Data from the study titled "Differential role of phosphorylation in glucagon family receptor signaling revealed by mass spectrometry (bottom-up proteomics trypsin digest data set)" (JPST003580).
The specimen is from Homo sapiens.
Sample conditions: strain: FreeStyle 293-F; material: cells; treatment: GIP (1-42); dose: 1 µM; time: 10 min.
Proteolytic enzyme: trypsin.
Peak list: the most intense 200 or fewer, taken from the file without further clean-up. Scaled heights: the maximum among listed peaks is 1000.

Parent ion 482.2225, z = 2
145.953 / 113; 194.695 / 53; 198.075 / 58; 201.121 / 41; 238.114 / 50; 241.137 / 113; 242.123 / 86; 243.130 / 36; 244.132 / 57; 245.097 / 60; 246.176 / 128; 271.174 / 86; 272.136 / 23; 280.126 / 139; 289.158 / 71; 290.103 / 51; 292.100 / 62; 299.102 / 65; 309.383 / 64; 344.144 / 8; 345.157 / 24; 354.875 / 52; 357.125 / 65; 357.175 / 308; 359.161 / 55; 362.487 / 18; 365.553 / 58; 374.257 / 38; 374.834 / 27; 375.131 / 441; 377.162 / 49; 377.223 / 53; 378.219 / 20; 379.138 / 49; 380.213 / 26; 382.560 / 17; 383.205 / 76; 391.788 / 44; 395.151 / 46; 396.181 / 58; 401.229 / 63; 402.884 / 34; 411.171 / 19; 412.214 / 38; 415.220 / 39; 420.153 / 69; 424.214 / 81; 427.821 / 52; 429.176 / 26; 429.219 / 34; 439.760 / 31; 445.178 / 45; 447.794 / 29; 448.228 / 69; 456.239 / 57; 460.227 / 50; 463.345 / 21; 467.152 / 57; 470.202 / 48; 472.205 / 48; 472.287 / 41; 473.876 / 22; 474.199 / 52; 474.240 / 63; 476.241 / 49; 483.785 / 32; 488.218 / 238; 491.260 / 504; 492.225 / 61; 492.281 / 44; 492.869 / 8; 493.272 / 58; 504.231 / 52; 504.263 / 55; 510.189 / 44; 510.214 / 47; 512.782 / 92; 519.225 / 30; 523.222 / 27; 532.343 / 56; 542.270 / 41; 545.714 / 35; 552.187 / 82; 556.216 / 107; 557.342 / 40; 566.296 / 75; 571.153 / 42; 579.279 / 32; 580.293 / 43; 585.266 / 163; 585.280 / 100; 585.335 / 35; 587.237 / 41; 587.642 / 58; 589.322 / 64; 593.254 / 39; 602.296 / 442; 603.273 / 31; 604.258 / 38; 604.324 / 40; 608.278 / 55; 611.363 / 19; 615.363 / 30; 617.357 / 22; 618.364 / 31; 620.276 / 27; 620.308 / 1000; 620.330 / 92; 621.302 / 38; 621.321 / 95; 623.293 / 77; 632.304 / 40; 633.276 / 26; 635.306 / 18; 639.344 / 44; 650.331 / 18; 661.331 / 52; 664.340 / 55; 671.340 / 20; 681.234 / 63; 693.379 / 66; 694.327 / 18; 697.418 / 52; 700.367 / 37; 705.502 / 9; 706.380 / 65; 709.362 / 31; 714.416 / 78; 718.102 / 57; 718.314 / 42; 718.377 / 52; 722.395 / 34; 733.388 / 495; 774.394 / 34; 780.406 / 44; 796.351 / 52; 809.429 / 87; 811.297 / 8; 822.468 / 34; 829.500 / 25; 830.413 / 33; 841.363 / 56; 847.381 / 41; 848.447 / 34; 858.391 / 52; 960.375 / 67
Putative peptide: DDIENMVK
How sure: 0.98
Monoisotopic mass: 962.4379 Da; Precursor mass error: -7.7 ppm; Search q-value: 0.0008; Source protein: Stress-70 protein, mitochondrial (HSPA9, P38646); Protein positions: 556-563; Precursor neutral mass: 962.430 Da; Order not fixed by the main ion series: M6-K8
Ion assignments: b3+ (344.14); internal NMV (345.16); internal ENM-H2O (357.13); internal IEN (357.18); internal ENM (375.13); y3+ (377.22); internal DIEN (472.21); internal ENMV (474.20); y4-NH3+ (474.24); internal IENM (488.22); y4+ (491.26); b5+ (587.24); y5-H2O+ (602.30); y5-NH3+ (603.27); y5+ (620.31); y6+ (733.39); y7-H2O+ (830.41)